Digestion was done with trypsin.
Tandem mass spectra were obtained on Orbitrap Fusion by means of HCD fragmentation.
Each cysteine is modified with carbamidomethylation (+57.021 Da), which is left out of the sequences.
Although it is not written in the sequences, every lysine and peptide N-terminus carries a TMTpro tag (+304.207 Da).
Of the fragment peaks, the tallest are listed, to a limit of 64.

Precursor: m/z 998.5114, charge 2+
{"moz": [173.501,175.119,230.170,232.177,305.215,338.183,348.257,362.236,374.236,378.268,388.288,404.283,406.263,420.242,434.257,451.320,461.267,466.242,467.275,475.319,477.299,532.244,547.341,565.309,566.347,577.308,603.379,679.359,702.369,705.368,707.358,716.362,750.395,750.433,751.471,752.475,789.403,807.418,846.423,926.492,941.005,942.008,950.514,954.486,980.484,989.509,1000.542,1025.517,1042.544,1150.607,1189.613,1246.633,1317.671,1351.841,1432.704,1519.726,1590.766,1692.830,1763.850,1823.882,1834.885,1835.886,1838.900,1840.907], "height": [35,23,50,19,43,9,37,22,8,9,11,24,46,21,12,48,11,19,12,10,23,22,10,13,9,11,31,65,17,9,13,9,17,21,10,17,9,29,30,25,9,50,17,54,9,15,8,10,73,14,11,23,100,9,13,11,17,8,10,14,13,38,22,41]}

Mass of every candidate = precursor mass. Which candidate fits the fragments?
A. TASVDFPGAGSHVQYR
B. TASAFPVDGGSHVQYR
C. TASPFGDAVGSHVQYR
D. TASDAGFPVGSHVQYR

D = TASDAGFPVGSHVQYR. Ion matches (b and y): 14 for A, 14 for B, 15 for C and 22 for D.

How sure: firm, 99%
Peak labels: 175.119 (y1) | 305.215 (tag ion) | 338.183 (y2) | 378.268 (a1) | 406.263 (b1) | 466.242 (y3) | 477.299 (b2) | 565.309 (y4) | 577.308 (int(PVGSHV)) | 679.359 (b4) | 702.369 (y5) | 707.358 (b12-18^2) | 716.362 (b12^2) | 750.395 (b5) | 789.403 (y6) | 807.418 (b6) | 846.423 (y7) | 926.492 (a7) | 954.486 (b7) | 989.509 (precursor-18^2) | 1025.517 (y9-17) | 1042.544 (y9) | 1150.607 (b9) | 1189.613 (y10) | 1246.633 (y11) | 1317.671 (y12) | 1432.704 (y13) | 1519.726 (y14) | 1590.766 (y15)